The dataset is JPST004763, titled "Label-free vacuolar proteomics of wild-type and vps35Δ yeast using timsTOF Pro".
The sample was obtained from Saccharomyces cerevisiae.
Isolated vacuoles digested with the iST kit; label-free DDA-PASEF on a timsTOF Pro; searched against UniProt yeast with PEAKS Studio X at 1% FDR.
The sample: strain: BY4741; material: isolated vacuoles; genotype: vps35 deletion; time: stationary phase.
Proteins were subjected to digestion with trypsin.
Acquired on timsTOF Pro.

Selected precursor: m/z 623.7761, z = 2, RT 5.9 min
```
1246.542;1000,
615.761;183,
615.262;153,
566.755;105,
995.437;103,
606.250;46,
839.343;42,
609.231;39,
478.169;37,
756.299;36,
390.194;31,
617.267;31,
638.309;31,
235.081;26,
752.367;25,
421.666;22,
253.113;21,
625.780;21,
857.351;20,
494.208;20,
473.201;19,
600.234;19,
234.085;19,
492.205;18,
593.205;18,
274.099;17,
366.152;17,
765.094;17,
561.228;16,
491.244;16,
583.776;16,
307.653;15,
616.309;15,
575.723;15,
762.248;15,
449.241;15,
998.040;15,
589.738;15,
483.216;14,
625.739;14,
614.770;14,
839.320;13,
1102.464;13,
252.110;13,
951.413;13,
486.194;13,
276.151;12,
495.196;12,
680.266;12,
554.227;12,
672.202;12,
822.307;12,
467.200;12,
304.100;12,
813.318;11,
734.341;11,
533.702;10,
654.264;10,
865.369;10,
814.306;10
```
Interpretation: NHNENFTNEK
Match confidence: 99%
Also possible: none close
Calculated monoisotopic mass: 1245.5374 Da; Error: +0.2 ppm; Matched intensity: 77%; Protein: SWR1-complex protein 4 (SWC4, P53201); Position in protein: 147-156; Observed mass: 1245.538 Da; Residues whose order the peaks leave open: E9-K10
Identified fragments:
```
1246.542;1000 "prec",
615.761;183 "prec-NH3++ M+1",
615.262;153 "prec-NH3++",
566.755;105 "y9++",
995.437;103 "y8",
606.250;46 "n/a",
839.343;42 "b7-H2O",
609.231;39 "b5",
478.169;37 "b4-NH3",
756.299;36 "b6",
390.194;31 "y3",
617.267;31 "n/a",
638.309;31 "y5",
235.081;26 "b2-NH3",
752.367;25 "y6",
421.666;22 "n/a",
253.113;21 "n/a",
625.780;21 "n/a",
857.351;20 "b7",
494.208;20 "n/a",
473.201;19 "n/a",
600.234;19 "n/a",
234.085;19 "n/a",
492.205;18 "int(ENFT)",
593.205;18 "n/a",
274.099;17 "n/a",
366.152;17 "b3",
765.094;17 "n/a",
561.228;16 "n/a",
491.244;16 "y4",
583.776;16 "n/a",
307.653;15 "n/a",
616.309;15 "n/a",
575.723;15 "n/a",
762.248;15 "n/a",
449.241;15 "n/a",
998.040;15 "n/a",
589.738;15 "n/a",
483.216;14 "n/a",
625.739;14 "n/a",
614.770;14 "prec-H2O++",
839.320;13 "n/a",
1102.464;13 "n/a",
252.110;13 "b2",
951.413;13 "n/a",
486.194;13 "b8++",
276.151;12 "y2",
495.196;12 "b4",
680.266;12 "n/a",
554.227;12 "n/a",
672.202;12 "n/a",
822.307;12 "n/a",
467.200;12 "a4",
304.100;12 "n/a",
813.318;11 "n/a",
734.341;11 "y6-H2O",
533.702;10 "n/a",
654.264;10 "n/a",
865.369;10 "n/a",
814.306;10 "n/a"
```